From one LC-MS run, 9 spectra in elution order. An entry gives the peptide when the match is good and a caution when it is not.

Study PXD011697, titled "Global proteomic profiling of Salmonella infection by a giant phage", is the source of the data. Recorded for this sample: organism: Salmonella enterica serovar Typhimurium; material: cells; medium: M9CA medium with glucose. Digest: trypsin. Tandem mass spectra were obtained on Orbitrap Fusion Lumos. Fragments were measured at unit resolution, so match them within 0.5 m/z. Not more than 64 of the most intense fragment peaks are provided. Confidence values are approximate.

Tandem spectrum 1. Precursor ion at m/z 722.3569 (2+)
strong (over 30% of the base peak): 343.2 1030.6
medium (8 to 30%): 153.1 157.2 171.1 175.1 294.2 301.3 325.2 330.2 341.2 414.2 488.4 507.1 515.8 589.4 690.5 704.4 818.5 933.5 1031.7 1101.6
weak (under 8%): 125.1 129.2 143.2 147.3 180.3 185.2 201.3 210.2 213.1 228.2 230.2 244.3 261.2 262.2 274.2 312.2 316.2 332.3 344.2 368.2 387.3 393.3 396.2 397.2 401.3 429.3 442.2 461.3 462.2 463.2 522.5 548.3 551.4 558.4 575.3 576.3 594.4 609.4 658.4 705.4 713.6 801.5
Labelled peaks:
- y1+, 175.1
- y2+, 274.2
- y3+, 387.3
- y4+, 488.4
- y5+, 589.4
- y6+, 690.5
- y7+, 818.5
- y8+, 933.5
- y9+, 1030.6
- y9++, 515.8
- y10+, 1101.6
- y10++, 551.4
- b2+, 171.1
- b3+, 228.2
- b4+, 343.2
- b5+, 414.2
- y1-H2O+, 157.2
- y7-NH3+, 801.5
- b2-H2O+, 153.1
- b3-H2O+, 210.2
- b4-H2O+, 325.2
- b5-H2O+, 396.2
- a2+, 143.2
- precursor-H2O++, 713.6
- y9+ isotope, 1031.7
Proposed peptide: (ac)-AGGDAPDQTTTIVR, probability 0.60

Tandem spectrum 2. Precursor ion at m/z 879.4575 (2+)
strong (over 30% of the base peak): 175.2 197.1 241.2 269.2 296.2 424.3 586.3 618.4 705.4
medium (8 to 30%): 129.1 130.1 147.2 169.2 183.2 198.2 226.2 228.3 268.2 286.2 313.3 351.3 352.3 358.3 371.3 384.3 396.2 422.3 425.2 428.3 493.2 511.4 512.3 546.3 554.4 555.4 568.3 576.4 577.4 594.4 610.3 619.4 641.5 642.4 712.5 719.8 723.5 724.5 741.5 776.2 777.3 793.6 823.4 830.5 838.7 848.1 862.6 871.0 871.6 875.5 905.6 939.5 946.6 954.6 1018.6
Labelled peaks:
- y1+, 147.2
- y3+, 351.3
- y4+, 422.3
- y6+, 618.4
- y7+, 705.4
- b2+, 197.1
- b3+, 296.2
- b4+, 424.3
- b5+, 511.4
- b7+, 741.5
- y1-H2O+, 129.1
- b5-H2O+, 493.2
- b6-H2O+, 594.4
- b7-H2O+, 723.5
- a2+, 169.2
- a3+, 268.2
- a4+, 396.2
- b7-H2O+ isotope, 724.5
Proposed peptide: (+26)-LGVQSTEIQASPVAGM(ox)K, probability 0.90

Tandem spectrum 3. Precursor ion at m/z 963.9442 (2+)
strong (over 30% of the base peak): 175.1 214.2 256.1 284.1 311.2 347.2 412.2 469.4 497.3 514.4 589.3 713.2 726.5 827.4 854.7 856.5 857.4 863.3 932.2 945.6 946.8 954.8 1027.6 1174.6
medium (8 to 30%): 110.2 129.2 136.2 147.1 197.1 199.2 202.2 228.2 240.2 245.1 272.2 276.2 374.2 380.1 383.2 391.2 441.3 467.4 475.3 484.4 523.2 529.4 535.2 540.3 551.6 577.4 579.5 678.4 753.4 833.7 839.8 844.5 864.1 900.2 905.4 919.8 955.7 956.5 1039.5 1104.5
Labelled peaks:
- y1+, 175.1
- y3+, 347.2
- y4+, 475.3
- y5+, 589.3
- y6+, 726.5
- y7+, 827.4
- y9+, 1027.6
- y9++, 514.4
- y10+, 1174.6
- b2+, 214.2
- b3+, 311.2
- b4+, 497.3
- b6+, 753.4
- b7+, 900.2
- y2-H2O+, 272.2
- b2-NH3+, 197.1
- precursor-H2O++, 954.8
- imm. H, 110.2
Proposed peptide: (fo)-ANPWQQFAETHNKGDR, probability 0.90

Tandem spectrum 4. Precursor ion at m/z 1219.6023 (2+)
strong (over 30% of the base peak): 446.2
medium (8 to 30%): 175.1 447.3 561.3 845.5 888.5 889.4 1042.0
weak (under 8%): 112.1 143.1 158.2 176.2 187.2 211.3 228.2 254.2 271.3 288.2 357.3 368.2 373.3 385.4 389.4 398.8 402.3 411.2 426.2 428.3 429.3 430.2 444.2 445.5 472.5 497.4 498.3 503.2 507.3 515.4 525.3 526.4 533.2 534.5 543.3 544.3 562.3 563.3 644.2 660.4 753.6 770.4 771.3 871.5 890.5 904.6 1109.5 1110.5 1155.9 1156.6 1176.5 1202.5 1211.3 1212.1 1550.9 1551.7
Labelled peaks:
- y1+, 175.1
- y2+, 288.2
- y4+, 446.2
- y5+, 561.3
- y6+, 660.4
- y8+, 888.5
- y18++, 1042.0
- b3+, 228.2
- b4+, 357.3
- b5+, 444.2
- b8+, 770.4
- b11+, 1109.5
- b14+, 1550.9
- y2-NH3+, 271.3
- y4-H2O+, 428.3
- y4-NH3+, 429.3
- y8-NH3+, 871.5
- b5-H2O+, 426.2
- b6-H2O+, 525.3
- a2+, 143.1
- a6+, 515.4
- y4-NH3+ isotope, 430.2
- y4+ isotope, 447.3
- y5+ isotope, 562.3
- b8+ isotope, 771.3
- y8+ isotope, 889.4
Proposed peptide: AVGESVARPLEYYDNNVN(deam)GTLR, probability 0.98

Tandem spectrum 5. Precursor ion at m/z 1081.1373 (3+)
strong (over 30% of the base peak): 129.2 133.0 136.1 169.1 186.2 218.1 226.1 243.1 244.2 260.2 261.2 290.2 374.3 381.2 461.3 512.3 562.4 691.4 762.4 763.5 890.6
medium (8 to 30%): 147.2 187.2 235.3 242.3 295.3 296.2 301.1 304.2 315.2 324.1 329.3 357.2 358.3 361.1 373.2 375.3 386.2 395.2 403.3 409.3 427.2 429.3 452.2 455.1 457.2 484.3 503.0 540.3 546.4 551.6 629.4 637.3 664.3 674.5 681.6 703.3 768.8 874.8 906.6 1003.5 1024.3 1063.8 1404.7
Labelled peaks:
- y1+, 147.2
- y2+, 261.2
- y3+, 374.3
- y4+, 461.3
- y5+, 562.4
- y6+, 691.4
- y7+, 762.4
- y8+, 890.6
- y9+, 1003.5
- y13+, 1404.7
- y17+++, 664.3
- b2+, 186.2
- b3+, 243.1
- b6+, 637.3
- y1-H2O+, 129.2
- y3-NH3+, 357.2
- y16-H2O++, 906.6
- b2-NH3+, 169.1
- b3-NH3+, 226.1
- b4-NH3+, 386.2
- y12++ or y6-NH3+, 674.5
- y18++ or b11+, 1024.3
- imm. Y, 136.1
- y7+ isotope, 763.5
Proposed peptide: GQGC(cam)YATGAGTGIGC(cam)YMMGNDDLKAETSINK selected as M+1, probability 0.65; else GQGC(cam)YATGAGTGIGC(cam)YMMGN(deam)DDLKAETSINK, probability 0.15
A deamidated peptide is hard to tell from a heavier isotope of the unmodified one.

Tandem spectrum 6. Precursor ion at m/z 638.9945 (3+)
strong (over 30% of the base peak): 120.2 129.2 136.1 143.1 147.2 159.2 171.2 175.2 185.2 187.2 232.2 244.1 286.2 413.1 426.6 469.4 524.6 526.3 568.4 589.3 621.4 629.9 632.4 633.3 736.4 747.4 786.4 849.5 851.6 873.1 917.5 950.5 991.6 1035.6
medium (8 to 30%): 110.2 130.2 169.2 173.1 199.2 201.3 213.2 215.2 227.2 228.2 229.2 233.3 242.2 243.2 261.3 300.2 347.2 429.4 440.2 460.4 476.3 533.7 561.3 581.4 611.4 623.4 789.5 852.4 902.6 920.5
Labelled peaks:
- y1+, 175.2
- y2+, 232.2
- y3+, 347.2
- y5+, 589.3
- y6+, 736.4
- y7+, 849.5
- y8+, 950.5
- y14++, 873.1
- b2+, 171.2
- b3+, 286.2
- b4++, 201.3
- b9++, 533.7
- y2-NH3+, 215.2
- y15-H2O++, 920.5
- a2+, 143.1
- b10-H2O++ or b15+++, 581.4
- imm. H, 110.2
- imm. F, 120.2
- imm. W, 159.2
Proposed peptide: GIDDKWHLTLFIEN(deam)GR, probability 0.99

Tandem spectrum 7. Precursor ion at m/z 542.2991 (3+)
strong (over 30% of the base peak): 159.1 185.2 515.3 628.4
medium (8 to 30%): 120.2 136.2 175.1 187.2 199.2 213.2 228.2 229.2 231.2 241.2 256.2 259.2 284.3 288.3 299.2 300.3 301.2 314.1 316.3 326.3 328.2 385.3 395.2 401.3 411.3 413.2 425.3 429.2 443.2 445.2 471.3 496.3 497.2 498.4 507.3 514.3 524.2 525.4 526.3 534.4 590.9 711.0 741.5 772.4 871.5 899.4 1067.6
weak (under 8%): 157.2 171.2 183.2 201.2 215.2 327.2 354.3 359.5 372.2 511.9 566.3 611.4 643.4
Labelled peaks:
- y1+, 175.1
- y3+, 401.3
- y3++, 201.2
- y4+, 515.3
- y5+, 628.4
- y6+, 741.5
- y9+, 1067.6
- y9++, 534.4
- y10++, 590.9
- b2+, 187.2
- b3+, 316.3
- b4+, 445.2
- b8++, 443.2
- y1-H2O+, 157.2
- y5-NH3+, 611.4
- a2+, 159.1
- y2+ or a3+, 288.3
Proposed peptide: SVEELNT(-h2o)ELLNLLR, probability 0.55; else SVEELNTE(-h2o)LLNLLR, probability 0.30
The fragments leave the site open.

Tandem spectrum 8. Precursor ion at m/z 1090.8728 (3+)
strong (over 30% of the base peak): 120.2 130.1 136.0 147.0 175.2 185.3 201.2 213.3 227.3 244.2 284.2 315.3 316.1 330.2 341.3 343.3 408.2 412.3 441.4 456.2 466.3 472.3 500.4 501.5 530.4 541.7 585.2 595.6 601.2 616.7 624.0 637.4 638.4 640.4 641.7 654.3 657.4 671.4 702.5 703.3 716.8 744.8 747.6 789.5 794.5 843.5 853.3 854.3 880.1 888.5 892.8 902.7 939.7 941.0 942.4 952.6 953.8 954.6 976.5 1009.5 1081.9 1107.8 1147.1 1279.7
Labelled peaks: none made
Proposed peptide: not identified

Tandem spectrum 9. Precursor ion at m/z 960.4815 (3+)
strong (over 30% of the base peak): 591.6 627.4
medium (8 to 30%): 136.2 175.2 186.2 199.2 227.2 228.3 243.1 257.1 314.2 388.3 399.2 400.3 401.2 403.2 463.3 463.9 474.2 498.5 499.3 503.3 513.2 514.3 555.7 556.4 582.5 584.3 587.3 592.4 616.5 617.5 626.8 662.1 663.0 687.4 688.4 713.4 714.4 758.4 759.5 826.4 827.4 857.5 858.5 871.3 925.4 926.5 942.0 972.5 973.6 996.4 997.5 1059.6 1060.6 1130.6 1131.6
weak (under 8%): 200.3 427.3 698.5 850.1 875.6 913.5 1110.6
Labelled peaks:
- y1+, 175.2
- y3+, 388.3
- y4+, 503.3
- y5+, 616.5
- y6+, 687.4
- y7+, 758.4
- y8+, 857.5
- y9+, 972.5
- y10+, 1059.6
- y11+, 1130.6
- y17++, 850.1
- b4+, 513.2
- b5+, 584.3
- b6+, 713.4
- b7+, 826.4
- b8+, 925.4
- b8++, 463.3
- b9+, 996.4
- b10+, 1110.6
- b11++, 591.6
- b12++, 626.8
- b17++, 875.6
- y2-NH3+ or b4++, 257.1
- y6+ isotope, 688.4
- b6+ isotope, 714.4
- y7+ isotope, 759.5
- b7+ isotope, 827.4
- b9+ isotope, 997.5
- y10+ isotope, 1060.6
Proposed peptide: (fo)-M(ox)SHLAELVANAAAAINQASDVAALDNVR, probability 0.75; else M(ox)S(fo)HLAELVANAAAAINQASDVAALDNVR, probability 0.10
The fragments leave the site open.